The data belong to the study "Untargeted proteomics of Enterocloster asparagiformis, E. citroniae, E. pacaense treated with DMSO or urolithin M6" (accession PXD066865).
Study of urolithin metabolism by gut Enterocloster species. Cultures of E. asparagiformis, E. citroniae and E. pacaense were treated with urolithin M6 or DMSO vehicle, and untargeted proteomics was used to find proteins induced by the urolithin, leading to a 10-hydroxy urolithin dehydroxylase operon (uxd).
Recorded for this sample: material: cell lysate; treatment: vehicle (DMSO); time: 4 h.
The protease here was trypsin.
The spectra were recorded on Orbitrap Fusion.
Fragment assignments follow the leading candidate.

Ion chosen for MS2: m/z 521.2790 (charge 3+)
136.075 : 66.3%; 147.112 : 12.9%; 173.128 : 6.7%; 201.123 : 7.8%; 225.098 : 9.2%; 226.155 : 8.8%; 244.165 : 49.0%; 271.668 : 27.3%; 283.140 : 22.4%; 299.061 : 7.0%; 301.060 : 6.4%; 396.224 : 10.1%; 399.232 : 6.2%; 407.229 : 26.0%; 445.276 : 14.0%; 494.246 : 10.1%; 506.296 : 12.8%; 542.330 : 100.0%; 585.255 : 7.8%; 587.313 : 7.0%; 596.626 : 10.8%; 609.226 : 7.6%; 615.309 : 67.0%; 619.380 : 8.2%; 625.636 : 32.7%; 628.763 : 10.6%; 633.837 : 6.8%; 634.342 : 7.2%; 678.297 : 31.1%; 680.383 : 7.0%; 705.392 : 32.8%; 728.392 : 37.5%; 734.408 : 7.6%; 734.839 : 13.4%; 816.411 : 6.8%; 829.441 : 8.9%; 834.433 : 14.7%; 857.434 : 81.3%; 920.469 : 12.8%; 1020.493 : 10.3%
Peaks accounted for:
mz,ion
136.075,Y immonium
147.112,y1
271.668,y5(2+)
283.140,int(PGQ)
396.224,int(PGQI)
399.232,b3
445.276,y4
542.330,y5
587.313,a5
615.309,b5
705.392,y6
728.392,b6
829.441,a7
834.433,y7
857.434,b7
1020.493,b8
Match: RIESELEYPGQIK 0.99
Elemental formula: C69H112N18O23
Calculated mass: 1560.8148 Da
Explained intensity: 62%
Bond coverage: 7 of 12
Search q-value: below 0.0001
From protein: Ribonuclease Y (rny, C0CZ23)
Residues: 489-501
Protein's organism: [Clostridium] asparagiforme
Measured neutral mass: 1560.815 Da
Order taken from the database: R1-E3, S4-E5, G10-I12